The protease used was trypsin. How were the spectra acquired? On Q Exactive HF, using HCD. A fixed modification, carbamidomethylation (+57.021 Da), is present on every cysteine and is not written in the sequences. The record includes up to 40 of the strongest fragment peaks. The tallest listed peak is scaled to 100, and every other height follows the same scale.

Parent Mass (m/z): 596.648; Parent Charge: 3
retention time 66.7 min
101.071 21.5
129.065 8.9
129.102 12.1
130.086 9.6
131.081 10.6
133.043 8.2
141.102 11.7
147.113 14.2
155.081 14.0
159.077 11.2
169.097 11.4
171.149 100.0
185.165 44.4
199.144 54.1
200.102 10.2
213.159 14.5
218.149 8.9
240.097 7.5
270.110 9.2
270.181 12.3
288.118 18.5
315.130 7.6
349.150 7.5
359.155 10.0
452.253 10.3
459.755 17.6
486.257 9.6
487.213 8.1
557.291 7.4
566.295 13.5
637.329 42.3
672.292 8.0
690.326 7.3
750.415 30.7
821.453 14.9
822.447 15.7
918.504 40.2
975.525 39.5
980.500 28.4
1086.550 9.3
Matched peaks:
imm(Q): 101.07
y(1)-H2O: 129.10
y(1)-NH3: 130.09
internal-PA-CO: 141.10
y(1): 147.11
internal-GP: 155.08
internal-PA: 169.10
a(2): 171.15
b(2): 199.14
internal-AQ: 200.10
y(2): 218.15
internal-ATD-H2O: 270.11
b(3): 270.18
internal-ATD: 288.12
internal-DAQ: 315.13
internal-ANY: 349.15
internal-ATDA: 359.16
y(4): 452.25
y(9)++: 459.76
b(5): 486.26
b(6): 557.29
y(5): 566.30
y(6): 637.33
y(7): 750.42
y(8): 821.45
y(9): 918.50
y(10): 975.53
y(11)-NH3: 1086.55
Possible sequences:
1) VVATDAQQGPALANYAAK (99%)
Formula: C78H126N22O26
Calculated monoisotopic mass: 1786.9214 Da
Intensity explained: 77%
Cleavages seen: 13 of 17
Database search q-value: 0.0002
Observed mass: 1786.922 Da
Order not shown by the fragments: T4-D5, Y15-A16